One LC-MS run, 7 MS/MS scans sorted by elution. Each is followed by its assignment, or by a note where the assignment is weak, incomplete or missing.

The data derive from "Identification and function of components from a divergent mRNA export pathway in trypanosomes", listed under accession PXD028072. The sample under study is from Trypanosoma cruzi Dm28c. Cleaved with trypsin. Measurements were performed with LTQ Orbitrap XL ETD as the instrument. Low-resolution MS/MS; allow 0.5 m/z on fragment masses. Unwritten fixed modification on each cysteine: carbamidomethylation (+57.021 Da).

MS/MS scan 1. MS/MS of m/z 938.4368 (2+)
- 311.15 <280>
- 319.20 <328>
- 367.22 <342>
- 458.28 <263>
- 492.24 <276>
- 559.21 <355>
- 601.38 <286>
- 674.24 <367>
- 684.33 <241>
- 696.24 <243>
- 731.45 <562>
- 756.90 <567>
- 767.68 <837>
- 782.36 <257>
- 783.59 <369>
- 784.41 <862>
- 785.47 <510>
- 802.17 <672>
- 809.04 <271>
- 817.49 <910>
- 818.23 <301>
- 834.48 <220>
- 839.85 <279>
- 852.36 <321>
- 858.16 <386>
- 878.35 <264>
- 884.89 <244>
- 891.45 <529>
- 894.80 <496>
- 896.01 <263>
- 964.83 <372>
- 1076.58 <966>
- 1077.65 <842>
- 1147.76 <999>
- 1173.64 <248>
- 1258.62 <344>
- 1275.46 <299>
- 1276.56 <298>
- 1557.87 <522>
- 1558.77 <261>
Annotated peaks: y3 (319.20) | b5 (601.38) | y6 (674.24) | y7 (731.45) | b7-H2O (782.36) | y15++ (817.49) | y8 (891.45) | y10 (1076.58) | y11 (1147.76) | y12 (1275.46) | y12 13C (1276.56) | b14 (1557.87) | b14 13C (1558.77)
Peptide candidates:
1. EIVCVQAGQCGNQIGS(fo)K (0.85)
2. something unlisted (0.15)

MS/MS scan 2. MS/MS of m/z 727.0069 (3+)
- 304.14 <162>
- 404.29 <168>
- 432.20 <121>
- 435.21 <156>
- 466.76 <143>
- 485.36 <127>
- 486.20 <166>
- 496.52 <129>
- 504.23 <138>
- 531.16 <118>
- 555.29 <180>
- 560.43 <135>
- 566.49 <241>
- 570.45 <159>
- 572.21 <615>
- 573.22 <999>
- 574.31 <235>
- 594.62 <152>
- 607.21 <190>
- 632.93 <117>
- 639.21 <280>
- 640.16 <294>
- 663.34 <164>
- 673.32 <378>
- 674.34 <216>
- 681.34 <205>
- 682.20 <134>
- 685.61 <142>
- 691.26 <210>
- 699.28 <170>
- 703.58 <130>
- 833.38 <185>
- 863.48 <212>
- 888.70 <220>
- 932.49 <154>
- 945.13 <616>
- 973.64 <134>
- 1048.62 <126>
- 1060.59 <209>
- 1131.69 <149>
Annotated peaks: a2 (304.14) | y4 (404.29) | y8++ (432.20) | b7++ (466.76) | y9++ (496.52) | y11++ (560.43) | b9++ (566.49) | b5 (673.32) | b5 13C (674.34) | b6 (833.38) | y8 (863.48) | b15++ (888.70) | b7 (932.49) | b16++ (945.13) | b17++ (973.64) | y10 (1048.62) | b8 (1060.59) | b9 (1131.69)
Peptide candidates:
1. (fo)-M(ox)REIVCVQAGQCGNQIGSK (0.80)
2. something unlisted (0.20)

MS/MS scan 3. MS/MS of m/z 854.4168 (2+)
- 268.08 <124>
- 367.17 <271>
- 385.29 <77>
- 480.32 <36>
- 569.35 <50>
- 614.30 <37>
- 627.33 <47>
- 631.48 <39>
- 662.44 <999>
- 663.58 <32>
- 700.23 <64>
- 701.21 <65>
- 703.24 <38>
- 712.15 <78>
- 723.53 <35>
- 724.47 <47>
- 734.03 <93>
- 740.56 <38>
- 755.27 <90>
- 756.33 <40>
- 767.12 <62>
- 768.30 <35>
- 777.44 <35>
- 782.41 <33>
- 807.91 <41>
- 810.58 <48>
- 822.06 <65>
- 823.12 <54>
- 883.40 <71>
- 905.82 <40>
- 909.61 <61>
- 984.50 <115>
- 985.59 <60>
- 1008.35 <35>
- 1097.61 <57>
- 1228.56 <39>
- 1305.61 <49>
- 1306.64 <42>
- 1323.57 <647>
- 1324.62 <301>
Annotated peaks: b3-H2O (268.08) | b4-H2O (367.17) | b4 (385.29) | y4 (480.32) | y5 (627.33) | y11++ (662.44) | b7 (724.47) | y6 or y13++ (755.27) | y7 (883.40) | y8 (984.50) | y8 13C (985.59) | y9 (1097.61) | b11 (1228.56) | y11-H2O (1305.61) | y11 (1323.57) | y11 13C (1324.62)
Peptide candidates:
1. (fo)-GLSVPELTQQM(ox)FDAK (0.55)
2. GLS(fo)VPELTQQM(ox)FDAK (0.35)
3. something unlisted (0.10)
These differ only in where the modification sits.

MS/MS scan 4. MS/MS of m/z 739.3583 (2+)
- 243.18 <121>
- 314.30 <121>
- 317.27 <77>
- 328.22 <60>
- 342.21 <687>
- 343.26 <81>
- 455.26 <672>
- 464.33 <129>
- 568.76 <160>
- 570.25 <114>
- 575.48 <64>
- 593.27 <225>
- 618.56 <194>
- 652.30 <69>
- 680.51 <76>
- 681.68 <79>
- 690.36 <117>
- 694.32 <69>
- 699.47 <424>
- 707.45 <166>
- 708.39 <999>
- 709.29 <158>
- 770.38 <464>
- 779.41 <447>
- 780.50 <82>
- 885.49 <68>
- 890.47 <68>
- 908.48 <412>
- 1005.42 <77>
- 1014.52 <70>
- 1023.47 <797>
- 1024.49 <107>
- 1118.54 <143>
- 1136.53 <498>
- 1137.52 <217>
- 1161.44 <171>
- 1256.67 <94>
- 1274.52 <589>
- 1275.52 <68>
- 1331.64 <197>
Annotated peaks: b2 (243.18) | a3 (314.30) | y3 (317.27) | b3 (342.21) | b4 (455.26) | y4 (464.33) | y10++ (568.76) | b5 (570.25) | y5 (593.27) | y11++ (618.56) | y6-H2O (690.36) | b6 (699.47) | y6 (708.39) | y6 13C (709.29) | b7 (770.38) | y7 (779.41) | y7 13C (780.50) | b8 (885.49) | y8-H2O (890.47) | y8 (908.48) | y9-H2O (1005.42) | b9 (1014.52) | y9 (1023.47) | y9 13C (1024.49) | y10-H2O (1118.54) | y10 (1136.53) | y10 13C (1137.52) | b10 (1161.44) | b11-H2O (1256.67) | b11 (1274.52) | b11 13C (1275.52) | b12 (1331.64)
Peptide candidates:
1. (fo)-TLVLDEADEM(ox)LGK (0.90)

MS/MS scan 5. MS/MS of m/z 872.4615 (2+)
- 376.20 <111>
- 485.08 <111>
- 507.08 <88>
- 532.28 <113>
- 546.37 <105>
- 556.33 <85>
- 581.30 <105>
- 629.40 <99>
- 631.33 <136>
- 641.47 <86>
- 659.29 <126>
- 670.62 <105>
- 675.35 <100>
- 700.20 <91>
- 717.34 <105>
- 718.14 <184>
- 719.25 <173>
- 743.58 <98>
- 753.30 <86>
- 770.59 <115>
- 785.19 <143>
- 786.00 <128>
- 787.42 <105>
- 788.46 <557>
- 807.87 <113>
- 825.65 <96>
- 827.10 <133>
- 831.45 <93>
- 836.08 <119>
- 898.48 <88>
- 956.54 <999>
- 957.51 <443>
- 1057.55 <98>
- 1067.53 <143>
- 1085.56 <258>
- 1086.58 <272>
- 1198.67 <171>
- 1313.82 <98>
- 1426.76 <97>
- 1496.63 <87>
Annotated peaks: y4 (532.28) | b5 (546.37) | y5 (631.33) | b6-H2O (641.47) | b6 (659.29) | y13++ (787.42) | b7 (788.46) | y8 (956.54) | y8 13C (957.51) | y9-H2O (1067.53) | y9 (1085.56) | y10 (1198.67) | y11 (1313.82) | y12 (1426.76)
Peptide candidates:
1. AVFLDLEPT(fo)VVDEIR (0.80)
2. something unlisted (0.20)

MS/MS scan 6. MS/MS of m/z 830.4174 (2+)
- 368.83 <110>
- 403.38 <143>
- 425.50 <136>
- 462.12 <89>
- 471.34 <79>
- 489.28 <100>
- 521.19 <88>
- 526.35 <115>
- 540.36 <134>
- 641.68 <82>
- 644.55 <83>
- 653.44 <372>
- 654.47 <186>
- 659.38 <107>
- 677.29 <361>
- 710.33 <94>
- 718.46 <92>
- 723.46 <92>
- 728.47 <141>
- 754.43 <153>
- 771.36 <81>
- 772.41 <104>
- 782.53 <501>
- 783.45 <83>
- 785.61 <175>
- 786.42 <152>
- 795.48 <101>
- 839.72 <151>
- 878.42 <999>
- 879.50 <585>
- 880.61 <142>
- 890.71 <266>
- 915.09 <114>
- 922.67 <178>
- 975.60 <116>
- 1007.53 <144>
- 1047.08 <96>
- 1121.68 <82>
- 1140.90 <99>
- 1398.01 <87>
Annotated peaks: b5 (540.36) | b6 (653.44) | b6 13C (654.47) | b7 (782.53) | b7 13C (783.45) | y8 (878.42) | y9 (1007.53)
Peptide candidates:
1. (fo)-AVLIDLEPGTM(ox)DSVR (0.40)
2. something unlisted (0.60)

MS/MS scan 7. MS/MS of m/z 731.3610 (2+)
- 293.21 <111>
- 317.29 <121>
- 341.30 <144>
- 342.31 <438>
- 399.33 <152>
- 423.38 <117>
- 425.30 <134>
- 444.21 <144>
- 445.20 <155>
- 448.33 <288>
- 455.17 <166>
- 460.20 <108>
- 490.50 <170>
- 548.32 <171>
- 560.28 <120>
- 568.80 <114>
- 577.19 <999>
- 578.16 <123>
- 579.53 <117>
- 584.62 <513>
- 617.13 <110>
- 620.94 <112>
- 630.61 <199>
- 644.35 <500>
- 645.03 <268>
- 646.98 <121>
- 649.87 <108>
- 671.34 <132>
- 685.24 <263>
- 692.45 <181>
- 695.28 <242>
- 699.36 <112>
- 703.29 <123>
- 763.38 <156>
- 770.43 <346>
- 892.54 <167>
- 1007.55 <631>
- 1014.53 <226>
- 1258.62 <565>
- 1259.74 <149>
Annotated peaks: y3 (317.29) | b3 (342.31) | y4 (448.33) | b4 (455.17) | y5-NH3 (560.28) | y5 (577.19) | y5 13C (578.16) | y6 (692.45) | b6 (699.36) | y7 (763.38) | b7 (770.43) | y8 (892.54) | y9 (1007.55) | b9 (1014.53) | b11 (1258.62) | b11 13C (1259.74)
Peptide candidates:
1. (fo)-TLVLDEADEMLGK (0.85)
2. something unlisted (0.15)